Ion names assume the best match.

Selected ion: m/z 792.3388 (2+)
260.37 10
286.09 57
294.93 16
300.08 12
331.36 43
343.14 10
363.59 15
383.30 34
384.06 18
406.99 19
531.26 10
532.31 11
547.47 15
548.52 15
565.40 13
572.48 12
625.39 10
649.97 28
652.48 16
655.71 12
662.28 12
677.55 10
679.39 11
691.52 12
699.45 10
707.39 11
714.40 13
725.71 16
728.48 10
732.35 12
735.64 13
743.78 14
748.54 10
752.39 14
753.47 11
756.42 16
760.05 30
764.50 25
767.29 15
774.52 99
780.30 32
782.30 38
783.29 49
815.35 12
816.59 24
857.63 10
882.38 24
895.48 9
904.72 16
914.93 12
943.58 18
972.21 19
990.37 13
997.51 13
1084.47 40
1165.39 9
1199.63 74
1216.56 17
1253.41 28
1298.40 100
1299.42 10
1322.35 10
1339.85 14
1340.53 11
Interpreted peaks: [(331.36, "y3 +SPK"), (652.48, "y5 +C(+71.04)F"), (767.29, "y6 +D"), (882.38, "y7 +D"), (997.51, "y8 +D"), (1084.47, "y9 +S"), (1199.63, "y10 +D"), (1298.40, "y11 +V"), (649.97, "y11(2+)"), (286.09, "b2 +VW"), (1253.41, "b10"), (1340.53, "b11 +S"), (783.29, "prec-18(2+)"), (1299.42, "y11 isotope")]
Suggested sequence: VWVDSDDDC(+71.04)FSPK
Estimated confidence: 65%
Runners-up: none of these, 35%
Precursor neutral mass: 1582.663 Da

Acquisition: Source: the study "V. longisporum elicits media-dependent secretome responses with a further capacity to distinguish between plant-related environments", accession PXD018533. The sample derives from Verticillium longisporum. Experimental condition: strain: Vl43; material: culture supernatant (exoproteome); medium: simulated xylem medium; time: 4 days in test medium after 4 days pre-culture. Proteolytic enzyme: trypsin. Instrument used: LTQ Orbitrap Velos. Fragmentation used: CID. Fragment m/z values are accurate only to about 0.5.